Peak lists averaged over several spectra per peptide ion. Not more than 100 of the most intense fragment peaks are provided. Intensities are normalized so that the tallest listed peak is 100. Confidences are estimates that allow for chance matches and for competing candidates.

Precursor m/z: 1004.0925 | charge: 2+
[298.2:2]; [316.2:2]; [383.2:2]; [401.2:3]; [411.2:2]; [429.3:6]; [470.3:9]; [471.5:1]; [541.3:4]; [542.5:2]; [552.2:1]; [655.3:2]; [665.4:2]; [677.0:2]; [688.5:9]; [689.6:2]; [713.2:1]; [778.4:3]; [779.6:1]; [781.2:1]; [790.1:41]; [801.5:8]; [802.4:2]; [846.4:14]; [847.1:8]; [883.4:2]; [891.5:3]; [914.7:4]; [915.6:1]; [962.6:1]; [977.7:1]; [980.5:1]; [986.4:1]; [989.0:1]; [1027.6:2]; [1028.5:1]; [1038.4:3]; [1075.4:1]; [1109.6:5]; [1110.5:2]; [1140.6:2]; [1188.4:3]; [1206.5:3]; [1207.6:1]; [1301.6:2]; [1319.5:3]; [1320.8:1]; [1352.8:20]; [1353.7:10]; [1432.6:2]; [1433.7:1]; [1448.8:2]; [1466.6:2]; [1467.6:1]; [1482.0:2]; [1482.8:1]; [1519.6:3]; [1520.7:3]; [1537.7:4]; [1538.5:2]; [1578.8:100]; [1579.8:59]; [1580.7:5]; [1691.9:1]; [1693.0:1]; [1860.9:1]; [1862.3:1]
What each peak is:
y4	470.3
y5	541.3
y6	688.5
y7	801.5
y8	914.7
y9	1027.6
y10	1140.6
y12	1352.8
y12^2+	677.0
y14	1578.8
y14^2+	790.1
y15^2+	846.4
b3	316.2
b4	429.3
b11	1206.5
b12	1319.5
b13	1466.6
b14	1537.7
b4-H2O	411.2
b14-H2O	1519.6
a4	401.2
y6 M+1	689.6
y7 M+1	802.4
y8 M+1	915.6
y9 M+1	1028.5
b11 M+1	1207.6
y12 M+1	1353.7
b13 M+1	1467.6
b14-H2O M+1	1520.7
b14 M+1	1538.5
y14 M+1	1579.8
Candidate sequences: {"ESVIPEPDLLIIFAPLLK": "99%"}
PTMs: none | Molecular formula: C97H159N19O26 | Calculated mass: 2006.1704 Da | Explained intensity: 82% | Bond coverage: 10 of 17 | Protein: Dehydrodolichyl diphosphate synthase complex subunit nus1 (nus1, Q9Y7K8) | Protein positions: 197-214 | Taxon: Schizosaccharomyces pombe | Residues the ladder does not order: E1-V3, P5-E6, P7-D8, P15-K18

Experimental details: organism=Schizosaccharomyces pombe. Precursors were fragmented using CID. Fragments were measured at unit resolution, so match them within 0.5 m/z.